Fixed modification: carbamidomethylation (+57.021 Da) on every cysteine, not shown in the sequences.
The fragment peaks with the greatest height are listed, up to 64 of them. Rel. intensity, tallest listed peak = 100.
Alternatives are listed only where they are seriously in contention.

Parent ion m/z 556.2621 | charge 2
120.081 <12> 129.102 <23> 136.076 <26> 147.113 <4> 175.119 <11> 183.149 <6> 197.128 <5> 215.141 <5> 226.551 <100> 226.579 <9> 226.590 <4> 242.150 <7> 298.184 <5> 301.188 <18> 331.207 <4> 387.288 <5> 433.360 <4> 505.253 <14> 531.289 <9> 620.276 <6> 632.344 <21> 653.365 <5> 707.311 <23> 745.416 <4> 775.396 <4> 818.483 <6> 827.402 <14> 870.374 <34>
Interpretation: AGIYSDSGWR (prob. 99%)
Precursor mass error: +0.2 ppm
Explained intensity: 31%
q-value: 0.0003
Observed mass: 1110.510 Da
Fragment assignments: 175.119 y1, 505.253 y4, 620.276 y5, 707.311 y6, 870.374 y7, 242.150 b3, 136.076 Imm-Y
Likely interfering peptide: VQIHGEYPLTAEGVR, 3+, precursor 556.96. Ions: 331.207 y3, 531.289 y5, 745.416 y7, 827.402 b7

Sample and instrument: Organism(s): Fomitopsis pinicola. Proteins were cut into peptides with trypsin. Mass spectrometer: Orbitrap Exploris 480.